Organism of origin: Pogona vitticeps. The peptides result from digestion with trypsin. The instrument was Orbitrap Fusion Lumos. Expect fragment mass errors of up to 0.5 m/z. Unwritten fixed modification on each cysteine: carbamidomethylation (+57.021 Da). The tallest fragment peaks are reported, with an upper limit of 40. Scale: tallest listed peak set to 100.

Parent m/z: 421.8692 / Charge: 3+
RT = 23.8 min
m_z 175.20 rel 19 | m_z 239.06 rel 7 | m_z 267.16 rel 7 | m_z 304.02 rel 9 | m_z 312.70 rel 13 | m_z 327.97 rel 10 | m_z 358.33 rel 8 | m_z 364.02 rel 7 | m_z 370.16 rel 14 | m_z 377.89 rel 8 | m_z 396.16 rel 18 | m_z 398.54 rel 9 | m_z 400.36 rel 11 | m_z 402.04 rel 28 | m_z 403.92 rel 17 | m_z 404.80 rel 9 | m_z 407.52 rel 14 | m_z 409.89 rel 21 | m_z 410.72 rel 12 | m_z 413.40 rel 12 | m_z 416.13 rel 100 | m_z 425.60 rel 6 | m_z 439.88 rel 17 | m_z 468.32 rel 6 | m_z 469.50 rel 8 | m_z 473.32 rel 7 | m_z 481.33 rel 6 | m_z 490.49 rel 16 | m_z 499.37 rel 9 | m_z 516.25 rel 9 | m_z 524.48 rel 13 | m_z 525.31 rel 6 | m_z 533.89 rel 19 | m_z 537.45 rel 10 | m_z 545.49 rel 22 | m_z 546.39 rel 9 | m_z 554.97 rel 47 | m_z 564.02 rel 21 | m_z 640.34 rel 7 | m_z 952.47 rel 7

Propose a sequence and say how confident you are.
HEEEDRHRR
Posterior probability: 99%
Also possible: none close

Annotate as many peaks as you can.
175.20 = y1; 239.06 = a2; 267.16 = b2; 312.70 = y4^2+; 364.02 = b8^3+; 370.16 = y5^2+; 396.16 = b3; 398.54 = b6^2+; 416.13 = parent-18^3+; 468.32 = y3; 490.49 = y7-18^2+; 499.37 = y7^2+; 545.49 = b8^2+; 554.97 = y8-18^2+; 564.02 = y8^2+; 640.34 = b5